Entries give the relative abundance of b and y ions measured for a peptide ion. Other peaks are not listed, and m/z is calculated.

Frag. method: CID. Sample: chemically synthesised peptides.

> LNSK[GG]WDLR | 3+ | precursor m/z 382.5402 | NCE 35
m/z 589.3093 intensidad 999 y4 | m/z 279.1557 intensidad 929 b4^2 | m/z 403.2299 intensidad 629 y3 | m/z 516.7647 intensidad 519 y7^2 | m/z 288.2030 intensidad 490 y2 | m/z 459.7432 intensidad 460 y6^2 | m/z 295.1583 intensidad 430 y4^2 | m/z 372.1954 intensidad 360 b5^2 | m/z 228.1343 intensidad 260 b2 | m/z 429.7089 intensidad 190 b6^2
m/z 557.3042 intensidad 170 b4 | m/z 315.1663 intensidad 70 b3 | m/z 416.2272 intensidad 70 y5^2 | m/z 486.2509 intensidad 70 b7^2 | m/z 175.1190 intensidad 60 y1 | m/z 202.1186 intensidad 50 y3^2 | m/z 743.3835 intensidad 10 b5

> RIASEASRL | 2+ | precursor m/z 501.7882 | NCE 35
m/z 436.2408 intensidad 999 b8^2 | m/z 557.3042 intensidad 979 b5 | m/z 733.3839 intensidad 569 y7 | m/z 628.3413 intensidad 490 b6 | m/z 846.4680 intensidad 430 y8 | m/z 715.3734 intensidad 380 b7 | m/z 428.2616 intensidad 220 b4 | m/z 341.2296 intensidad 120 b3 | m/z 662.3468 intensidad 120 y6 | m/z 358.1903 intensidad 100 b7^2
m/z 270.1924 intensidad 60 b2 | m/z 575.3148 intensidad 60 y5 | m/z 423.7376 intensidad 50 y8^2 | m/z 314.6743 intensidad 40 b6^2 | m/z 375.2350 intensidad 40 y3 | m/z 288.2030 intensidad 30 y2

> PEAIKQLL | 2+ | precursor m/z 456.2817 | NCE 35
m/z 685.4607 intensidad 999 y6 | m/z 390.7343 intensidad 759 b7^2 | m/z 227.1026 intensidad 490 b2 | m/z 411.2238 intensidad 460 b4 | m/z 298.1397 intensidad 270 b3 | m/z 501.3395 intensidad 260 y4 | m/z 614.4236 intensidad 210 y5 | m/z 780.4614 intensidad 210 b7 | m/z 814.5033 intensidad 180 y7 | m/z 667.3774 intensidad 140 b6
m/z 245.1860 intensidad 130 y2 | m/z 539.3188 intensidad 100 b5 | m/z 373.2445 intensidad 90 y3 | m/z 132.1019 intensidad 30 y1 | m/z 343.2340 intensidad 30 y6^2 | m/z 334.1923 intensidad 20 b6^2 | m/z 270.1630 intensidad 10 b5^2 | m/z 307.7154 intensidad 10 y5^2

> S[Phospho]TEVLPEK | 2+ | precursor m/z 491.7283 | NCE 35
m/z 373.2082 intensidad 999 y3 | m/z 610.2484 intensidad 500 b5 | m/z 398.0959 intensidad 460 b3 | m/z 486.2922 intensidad 430 y4 | m/z 585.3607 intensidad 360 y5 | m/z 714.4033 intensidad 180 y6 | m/z 269.0533 intensidad 140 b2 | m/z 836.3438 intensidad 80 b7 | m/z 276.1554 intensidad 50 y2 | m/z 497.1643 intensidad 50 b4
m/z 147.1128 intensidad 40 y1 | m/z 243.6497 intensidad 20 y4^2 | m/z 357.7053 intensidad 20 y6^2 | m/z 408.2291 intensidad 20 y7^2 | m/z 707.3011 intensidad 20 b6 | m/z 815.4509 intensidad 20 y7

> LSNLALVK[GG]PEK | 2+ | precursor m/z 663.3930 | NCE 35
m/z 615.3461 intensidad 999 y4 | m/z 827.4985 intensidad 879 y6 | m/z 373.2082 intensidad 819 y3 | m/z 714.4145 intensidad 789 y5 | m/z 898.5356 intensidad 769 y7 | m/z 953.5778 intensidad 569 b8 | m/z 606.8510 intensidad 380 y10^2 | m/z 711.4399 intensidad 340 b7 | m/z 499.2875 intensidad 310 b5 | m/z 612.3715 intensidad 280 b6
m/z 563.3350 intensidad 210 y9^2 | m/z 315.1663 intensidad 170 b3 | m/z 428.2504 intensidad 150 b4 | m/z 1011.6197 intensidad 100 y8 | m/z 1179.6732 intensidad 80 b10 | m/z 590.3402 intensidad 40 b10^2 | m/z 1125.6626 intensidad 40 y9 | m/z 276.1554 intensidad 30 y2 | m/z 506.3135 intensidad 30 y8^2 | m/z 477.2926 intensidad 20 b8^2
m/z 201.1234 intensidad 10 b2 | m/z 1050.6306 intensidad 10 b9

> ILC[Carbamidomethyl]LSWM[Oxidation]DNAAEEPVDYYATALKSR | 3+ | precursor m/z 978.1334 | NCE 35
m/z 1217.0551 intensidad 999 y21^2 | m/z 1173.5389 intensidad 729 y20^2 | m/z 1080.4993 intensidad 460 y19^2 | m/z 1273.5970 intensidad 430 y22^2 | m/z 1353.6123 intensidad 300 y23^2 | m/z 949.4681 intensidad 240 y17^2 | m/z 856.9282 intensidad 230 y15^2 | m/z 692.3670 intensidad 210 y12^2 | m/z 1006.9816 intensidad 140 y18^2 | m/z 756.8883 intensidad 130 y13^2
m/z 387.2061 intensidad 120 b3 | m/z 892.4467 intensidad 110 y16^2 | m/z 821.4096 intensidad 90 y14^2 | m/z 1072.5786 intensidad 80 y9 | m/z 746.4519 intensidad 60 y7 | m/z 909.5153 intensidad 50 y8 | m/z 920.4368 intensidad 50 b7 | m/z 1383.7267 intensidad 50 y12 | m/z 587.3221 intensidad 40 b5 | m/z 594.3064 intensidad 40 y10^2
m/z 675.4148 intensidad 40 y6 | m/z 1035.4637 intensidad 40 b8 | m/z 1549.6661 intensidad 40 b13 | m/z 773.4014 intensidad 30 b6 | m/z 1187.6055 intensidad 30 y10 | m/z 1220.5438 intensidad 30 b10 | m/z 1291.5809 intensidad 30 b11 | m/z 1420.6235 intensidad 30 b12 | m/z 455.2613 intensidad 20 y8^2 | m/z 500.2901 intensidad 20 b4
m/z 503.3300 intensidad 20 y4 | m/z 536.7929 intensidad 20 y9^2 | m/z 574.3671 intensidad 20 y5 | m/z 1410.1544 intensidad 20 y24^2 | m/z 1512.7693 intensidad 20 y13 | m/z 390.2459 intensidad 10 y3 | m/z 643.8406 intensidad 10 y11^2 | m/z 1336.1245 intensidad 10 b23^2

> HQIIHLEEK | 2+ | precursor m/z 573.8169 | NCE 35
m/z 881.5091 intensidad 999 y7 | m/z 871.4785 intensidad 518 b7 | m/z 505.2875 intensidad 444 y8^2 | m/z 768.4250 intensidad 407 y6 | m/z 500.7642 intensidad 333 b8^2 | m/z 266.1248 intensidad 296 b2 | m/z 1009.5677 intensidad 296 y8 | m/z 518.2820 intensidad 259 y4 | m/z 655.3409 intensidad 259 y5 | m/z 276.1554 intensidad 222 y2
m/z 492.2929 intensidad 222 b4 | m/z 1000.5211 intensidad 222 b8 | m/z 379.2088 intensidad 185 b3 | m/z 629.3518 intensidad 148 b5 | m/z 742.4359 intensidad 148 b6 | m/z 405.1980 intensidad 111 y3 | m/z 436.2429 intensidad 111 b7^2 | m/z 371.7216 intensidad 37 b6^2 | m/z 441.2582 intensidad 37 y7^2

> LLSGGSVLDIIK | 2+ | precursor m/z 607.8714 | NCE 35
m/z 988.5673 intensidad 999 y10 | m/z 227.1754 intensidad 177 b2 | m/z 901.5353 intensidad 146 y9 | m/z 494.7873 intensidad 125 y10^2 | m/z 488.3079 intensidad 104 y4 | m/z 601.3920 intensidad 104 y5 | m/z 551.3293 intensidad 94 y11^2 | m/z 844.5139 intensidad 94 y8 | m/z 787.4924 intensidad 83 y7 | m/z 700.4603 intensidad 62 y6
m/z 1068.6299 intensidad 62 b11 | m/z 314.2074 intensidad 52 b3 | m/z 955.5459 intensidad 52 b10 | m/z 260.1969 intensidad 42 y2 | m/z 373.2809 intensidad 42 y3 | m/z 842.4618 intensidad 42 b9 | m/z 727.4349 intensidad 31 b8 | m/z 371.2289 intensidad 21 b4 | m/z 428.2504 intensidad 21 b5 | m/z 515.2824 intensidad 21 b6
m/z 1101.6514 intensidad 10 y11

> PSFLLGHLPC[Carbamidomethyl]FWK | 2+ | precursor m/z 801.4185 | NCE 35
m/z 737.3439 intensidad 999 y5 | m/z 1044.5084 intensidad 838 y8 | m/z 865.4930 intensidad 689 b8 | m/z 752.4090 intensidad 402 b7 | m/z 850.4280 intensidad 344 y6 | m/z 987.4869 intensidad 299 y7 | m/z 1157.5924 intensidad 287 y9 | m/z 728.3657 intensidad 241 b12^2 | m/z 709.3761 intensidad 218 y11^2 | m/z 1270.6765 intensidad 218 y10
m/z 445.2445 intensidad 195 b4 | m/z 376.7081 intensidad 184 b7^2 | m/z 558.3286 intensidad 161 b5 | m/z 1455.7242 intensidad 161 b12 | m/z 1269.6449 intensidad 149 b11 | m/z 635.3260 intensidad 126 b11^2 | m/z 333.1921 intensidad 115 y2 | m/z 332.1605 intensidad 103 b3 | m/z 480.2605 intensidad 80 y3 | m/z 640.2912 intensidad 80 y4
m/z 1122.5764 intensidad 80 b10 | m/z 615.3501 intensidad 69 b6 | m/z 579.2999 intensidad 57 y9^2 | m/z 522.7578 intensidad 46 y8^2 | m/z 962.5458 intensidad 46 b9 | m/z 481.7766 intensidad 23 b9^2 | m/z 561.7919 intensidad 23 b10^2 | m/z 433.2502 intensidad 11 b8^2